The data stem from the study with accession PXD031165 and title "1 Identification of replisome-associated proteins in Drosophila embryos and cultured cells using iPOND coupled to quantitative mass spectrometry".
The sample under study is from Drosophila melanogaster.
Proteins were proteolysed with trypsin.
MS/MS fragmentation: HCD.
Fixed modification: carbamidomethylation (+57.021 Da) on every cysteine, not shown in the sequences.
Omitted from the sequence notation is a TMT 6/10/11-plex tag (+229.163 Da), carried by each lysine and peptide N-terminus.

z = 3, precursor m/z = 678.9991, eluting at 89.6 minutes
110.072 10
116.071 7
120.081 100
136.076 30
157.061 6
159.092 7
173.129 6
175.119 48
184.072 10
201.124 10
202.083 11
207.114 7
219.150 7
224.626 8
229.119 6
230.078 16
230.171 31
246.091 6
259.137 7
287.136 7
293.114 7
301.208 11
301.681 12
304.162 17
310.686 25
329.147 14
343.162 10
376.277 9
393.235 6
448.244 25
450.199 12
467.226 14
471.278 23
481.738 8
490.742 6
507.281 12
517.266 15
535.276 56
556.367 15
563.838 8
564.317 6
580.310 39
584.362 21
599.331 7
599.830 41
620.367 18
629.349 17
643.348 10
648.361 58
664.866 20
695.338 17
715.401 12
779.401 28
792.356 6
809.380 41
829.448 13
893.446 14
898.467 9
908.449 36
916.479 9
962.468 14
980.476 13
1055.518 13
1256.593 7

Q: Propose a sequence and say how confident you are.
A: AM(ox)SIM(ox)NSFVNDIFER (very strong)

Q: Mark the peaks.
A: 175.12 (y1); 304.16 (y2); 564.32 (y4); 301.21 (b1); 448.24 (b2); 535.28 (b3); 648.36 (b4); 287.14 (y2-17); 471.28 (b3-64); 517.27 (b3-18); 584.36 (b4-64); 507.28 (a3); 620.37 (a4); 329.15 (internal-VND); 343.16 (internal-NDI); 120.08 (immonium F); 230.17 (whole tag)